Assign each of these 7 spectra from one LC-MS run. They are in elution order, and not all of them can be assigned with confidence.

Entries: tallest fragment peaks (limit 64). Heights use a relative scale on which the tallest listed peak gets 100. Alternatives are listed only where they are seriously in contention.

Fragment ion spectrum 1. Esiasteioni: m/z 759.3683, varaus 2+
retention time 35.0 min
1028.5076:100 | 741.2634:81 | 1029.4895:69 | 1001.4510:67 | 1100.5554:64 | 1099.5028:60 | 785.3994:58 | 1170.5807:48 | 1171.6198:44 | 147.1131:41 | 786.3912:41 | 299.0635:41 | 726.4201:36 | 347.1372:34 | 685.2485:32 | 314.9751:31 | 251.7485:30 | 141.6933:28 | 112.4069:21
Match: M(ox)AQAAGWGVMVSHR as its M+1 isotope
Assignment confidence: low
Alternative assignments: none found
Marked peaks:
1028.5076:100 y(9) | 741.2634:81 none | 1029.4895:69 none | 1001.4510:67 b(10)-H2O | 1100.5554:64 none | 1099.5028:60 none | 785.3994:58 y(7) | 1170.5807:48 y(11) | 1171.6198:44 none | 147.1131:41 none | 786.3912:41 none | 299.0635:41 none | 726.4201:36 none | 347.1372:34 b(3) | 685.2485:32 none | 314.9751:31 none | 251.7485:30 none | 141.6933:28 none | 112.4069:21 none

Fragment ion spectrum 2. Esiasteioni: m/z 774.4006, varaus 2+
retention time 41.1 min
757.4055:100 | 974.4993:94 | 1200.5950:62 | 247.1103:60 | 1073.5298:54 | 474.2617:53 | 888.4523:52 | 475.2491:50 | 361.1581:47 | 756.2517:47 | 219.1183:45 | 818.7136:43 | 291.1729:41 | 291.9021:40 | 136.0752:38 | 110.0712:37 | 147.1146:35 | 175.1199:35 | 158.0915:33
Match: M(ox)VNIVSGELNNAAAK as its M+1 isotope
Assignment confidence: low
Alternative assignments: none found
Marked peaks:
757.4055:100 none | 974.4993:94 y(10) | 1200.5950:62 none | 247.1103:60 b(2) | 1073.5298:54 b(10) | 474.2617:53 y(5) | 888.4523:52 none | 475.2491:50 none | 361.1581:47 b(3) | 756.2517:47 none | 219.1183:45 a(2) | 818.7136:43 none | 291.1729:41 none | 291.9021:40 none | 136.0752:38 none | 110.0712:37 none | 147.1146:35 y(1) | 175.1199:35 none | 158.0915:33 none

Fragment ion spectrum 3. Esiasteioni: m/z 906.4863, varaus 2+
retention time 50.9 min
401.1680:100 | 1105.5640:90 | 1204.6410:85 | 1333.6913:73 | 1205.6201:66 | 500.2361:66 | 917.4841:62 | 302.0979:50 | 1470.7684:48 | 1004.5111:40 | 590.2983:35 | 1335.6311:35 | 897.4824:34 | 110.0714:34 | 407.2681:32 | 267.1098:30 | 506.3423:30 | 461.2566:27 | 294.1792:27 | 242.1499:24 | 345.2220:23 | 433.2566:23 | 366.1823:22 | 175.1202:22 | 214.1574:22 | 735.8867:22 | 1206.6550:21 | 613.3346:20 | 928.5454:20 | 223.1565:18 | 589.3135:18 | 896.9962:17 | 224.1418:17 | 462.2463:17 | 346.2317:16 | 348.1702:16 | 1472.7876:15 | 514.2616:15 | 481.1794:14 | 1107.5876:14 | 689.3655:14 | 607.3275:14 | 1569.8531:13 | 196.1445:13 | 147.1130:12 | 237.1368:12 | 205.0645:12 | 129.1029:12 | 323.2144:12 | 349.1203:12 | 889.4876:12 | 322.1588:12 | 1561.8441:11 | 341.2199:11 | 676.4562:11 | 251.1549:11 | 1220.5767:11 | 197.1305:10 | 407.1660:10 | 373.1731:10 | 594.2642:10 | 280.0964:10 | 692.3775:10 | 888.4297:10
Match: QLVHEVTSPQAFEGLR as its M+1 isotope
Assignment confidence: high
Alternative assignments: none found
Marked peaks:
401.1680:100 none | 1105.5640:90 y(10) | 1204.6410:85 y(11) | 1333.6913:73 y(12) | 1205.6201:66 none | 500.2361:66 none | 917.4841:62 y(8) | 302.0979:50 none | 1470.7684:48 none | 1004.5111:40 y(9) | 590.2983:35 b(5)-NH3 | 1335.6311:35 none | 897.4824:34 none | 110.0714:34 immonium H | 407.2681:32 none | 267.1098:30 none | 506.3423:30 none | 461.2566:27 b(4)-NH3 | 294.1792:27 none | 242.1499:24 b(2) | 345.2220:23 y(3) | 433.2566:23 none | 366.1823:22 none | 175.1202:22 y(1) | 214.1574:22 a(2) | 735.8867:22 none | 1206.6550:21 none | 613.3346:20 none | 928.5454:20 none | 223.1565:18 none | 589.3135:18 b(5)-H2O | 896.9962:17 none | 224.1418:17 b(2)-H2O | 462.2463:17 none | 346.2317:16 none | 348.1702:16 none | 1472.7876:15 none | 514.2616:15 none | 481.1794:14 none | 1107.5876:14 none | 689.3655:14 b(6)-NH3 | 607.3275:14 b(5) | 1569.8531:13 none | 196.1445:13 none | 147.1130:12 none | 237.1368:12 none | 205.0645:12 none | 129.1029:12 none | 323.2144:12 none | 349.1203:12 none | 889.4876:12 none | 322.1588:12 none | 1561.8441:11 none | 341.2199:11 b(3) | 676.4562:11 none | 251.1549:11 none | 1220.5767:11 none | 197.1305:10 none | 407.1660:10 none | 373.1731:10 none | 594.2642:10 none | 280.0964:10 none | 692.3775:10 y(6) | 888.4297:10 none

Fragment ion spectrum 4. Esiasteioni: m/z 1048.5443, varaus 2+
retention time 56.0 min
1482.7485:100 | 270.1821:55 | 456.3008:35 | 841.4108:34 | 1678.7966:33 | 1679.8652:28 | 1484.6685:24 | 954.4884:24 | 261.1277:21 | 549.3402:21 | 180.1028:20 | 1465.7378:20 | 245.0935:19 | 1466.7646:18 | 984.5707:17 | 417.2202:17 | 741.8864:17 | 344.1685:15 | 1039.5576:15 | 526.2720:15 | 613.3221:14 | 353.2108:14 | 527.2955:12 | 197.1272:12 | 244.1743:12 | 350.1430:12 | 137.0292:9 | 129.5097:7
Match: GVIM(ox)PVPAFNVINGGSHAGNK as its M+1 isotope
Assignment confidence: high
Alternative assignments: none found
Marked peaks:
1482.7485:100 b(15) | 270.1821:55 b(3) | 456.3008:35 none | 841.4108:34 y(9) | 1678.7966:33 none | 1679.8652:28 none | 1484.6685:24 none | 954.4884:24 y(10) | 261.1277:21 none | 549.3402:21 b(6)-CH4SO | 180.1028:20 none | 1465.7378:20 b(15)-NH3 | 245.0935:19 none | 1466.7646:18 none | 984.5707:17 none | 417.2202:17 b(4) | 741.8864:17 y(15)++ | 344.1685:15 int. M(ox)PV | 1039.5576:15 none | 526.2720:15 y(5) | 613.3221:14 none | 353.2108:14 none | 527.2955:12 none | 197.1272:12 none | 244.1743:12 none | 350.1430:12 none | 137.0292:9 none | 129.5097:7 none

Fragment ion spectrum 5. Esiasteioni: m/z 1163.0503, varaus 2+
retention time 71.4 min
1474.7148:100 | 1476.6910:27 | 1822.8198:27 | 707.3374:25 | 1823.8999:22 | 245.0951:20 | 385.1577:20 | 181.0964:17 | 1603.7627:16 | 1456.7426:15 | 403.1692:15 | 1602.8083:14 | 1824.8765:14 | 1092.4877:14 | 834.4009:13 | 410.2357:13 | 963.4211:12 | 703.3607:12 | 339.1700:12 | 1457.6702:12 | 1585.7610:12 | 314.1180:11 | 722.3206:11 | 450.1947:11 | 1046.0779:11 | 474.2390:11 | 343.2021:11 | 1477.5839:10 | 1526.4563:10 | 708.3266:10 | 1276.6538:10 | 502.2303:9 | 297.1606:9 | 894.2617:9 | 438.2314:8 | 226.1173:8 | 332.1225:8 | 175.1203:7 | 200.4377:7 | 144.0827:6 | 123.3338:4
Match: M(ox)PSAVGYQPTLAEEMGTLQER as its M+1 isotope
Assignment confidence: moderate
Alternative assignments: M(ox)PSAVGYQ(deam)PTLAEEMGTLQER (very low)
Marked peaks (best match):
1474.7148:100 y(13) | 1476.6910:27 none | 1822.8198:27 none | 707.3374:25 none | 1823.8999:22 none | 245.0951:20 b(2) | 385.1577:20 b(4)-H2O | 181.0964:17 b(2)-CH4SO | 1603.7627:16 none | 1456.7426:15 none | 403.1692:15 b(4) | 1602.8083:14 y(14) | 1824.8765:14 none | 1092.4877:14 y(9) | 834.4009:13 y(7) | 410.2357:13 none | 963.4211:12 none | 703.3607:12 y(6) | 339.1700:12 none | 1457.6702:12 y(13)-NH3 | 1585.7610:12 y(14)-NH3 | 314.1180:11 b(3)-H2O | 722.3206:11 b(7) | 450.1947:11 none | 1046.0779:11 none | 474.2390:11 a(5) | 343.2021:11 none | 1477.5839:10 none | 1526.4563:10 none | 708.3266:10 none | 1276.6538:10 none | 502.2303:9 b(5) | 297.1606:9 none | 894.2617:9 none | 438.2314:8 b(5)-CH4SO | 226.1173:8 int. QP | 332.1225:8 b(3) | 175.1203:7 y(1) | 200.4377:7 none | 144.0827:6 none | 123.3338:4 none

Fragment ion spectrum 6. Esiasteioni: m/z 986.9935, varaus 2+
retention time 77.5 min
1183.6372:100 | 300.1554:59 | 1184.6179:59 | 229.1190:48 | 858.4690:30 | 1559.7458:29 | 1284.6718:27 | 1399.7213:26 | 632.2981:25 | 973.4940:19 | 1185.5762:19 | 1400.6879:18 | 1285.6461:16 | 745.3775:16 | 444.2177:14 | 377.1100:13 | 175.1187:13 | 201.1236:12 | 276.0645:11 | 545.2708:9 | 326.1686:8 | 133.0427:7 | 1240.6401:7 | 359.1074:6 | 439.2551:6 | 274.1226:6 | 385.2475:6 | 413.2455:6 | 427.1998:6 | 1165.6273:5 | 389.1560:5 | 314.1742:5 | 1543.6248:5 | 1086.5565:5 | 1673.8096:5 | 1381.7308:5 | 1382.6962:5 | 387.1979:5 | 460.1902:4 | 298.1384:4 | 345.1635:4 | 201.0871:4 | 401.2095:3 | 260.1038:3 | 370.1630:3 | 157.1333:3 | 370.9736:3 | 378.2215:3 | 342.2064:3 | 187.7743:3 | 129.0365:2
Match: VEALC(cam)DTPIDIISTGPDR as its M+1 isotope
Assignment confidence: very high
Alternative assignments: none found
Marked peaks:
1183.6372:100 y(11) | 300.1554:59 b(3) | 1184.6179:59 none | 229.1190:48 b(2) | 858.4690:30 y(8) | 1559.7458:29 y(14) | 1284.6718:27 y(12) | 1399.7213:26 y(13) | 632.2981:25 y(6) | 973.4940:19 y(9) | 1185.5762:19 none | 1400.6879:18 none | 1285.6461:16 none | 745.3775:16 y(7) | 444.2177:14 y(4) | 377.1100:13 int. C(cam)DT | 175.1187:13 y(1) | 201.1236:12 a(2) | 276.0645:11 int. C(cam)D | 545.2708:9 y(5) | 326.1686:8 int. PID | 133.0427:7 immonium C(cam) | 1240.6401:7 none | 359.1074:6 none | 439.2551:6 int. PIDI | 274.1226:6 int. LC(cam) | 385.2475:6 a(4) | 413.2455:6 b(4) | 427.1998:6 y(4)-NH3 | 1165.6273:5 y(11)-H2O | 389.1560:5 none | 314.1742:5 none | 1543.6248:5 none | 1086.5565:5 none | 1673.8096:5 none | 1381.7308:5 none | 1382.6962:5 y(13)-NH3 | 387.1979:5 y(3) | 460.1902:4 none | 298.1384:4 none | 345.1635:4 none | 201.0871:4 int. EA | 401.2095:3 none | 260.1038:3 none | 370.1630:3 none | 157.1333:3 none | 370.9736:3 none | 378.2215:3 none | 342.2064:3 none | 187.7743:3 none | 129.0365:2 none

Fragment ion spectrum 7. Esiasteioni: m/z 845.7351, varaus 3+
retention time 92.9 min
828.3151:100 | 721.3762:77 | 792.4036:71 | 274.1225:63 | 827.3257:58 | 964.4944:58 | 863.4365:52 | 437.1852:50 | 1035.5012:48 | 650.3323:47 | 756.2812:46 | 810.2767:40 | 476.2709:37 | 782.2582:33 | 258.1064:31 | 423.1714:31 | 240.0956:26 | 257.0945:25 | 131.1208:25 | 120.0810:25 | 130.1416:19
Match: LC(cam)YVALDFEQEMATAAASSSLEK as its M+1 isotope
Assignment confidence: high
Alternative assignments: none found
Marked peaks:
828.3151:100 none | 721.3762:77 y(7) | 792.4036:71 y(8) | 274.1225:63 b(2) | 827.3257:58 none | 964.4944:58 y(10) | 863.4365:52 y(9) | 437.1852:50 b(3) | 1035.5012:48 none | 650.3323:47 y(6) | 756.2812:46 none | 810.2767:40 none | 476.2709:37 y(4) | 782.2582:33 none | 258.1064:31 int. EQ | 423.1714:31 int. C(cam)YV | 240.0956:26 int. EQ-H2O | 257.0945:25 none | 131.1208:25 none | 120.0810:25 immonium F | 130.1416:19 none

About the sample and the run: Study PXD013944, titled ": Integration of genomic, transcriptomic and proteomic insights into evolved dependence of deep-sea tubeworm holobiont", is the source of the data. Sample details: organism: Paraescarpia echinospica with endosymbiont; material: trophosome; setting: deep-sea cold seep. Proteolysis was carried out with trypsin. Instrument = LTQ Orbitrap.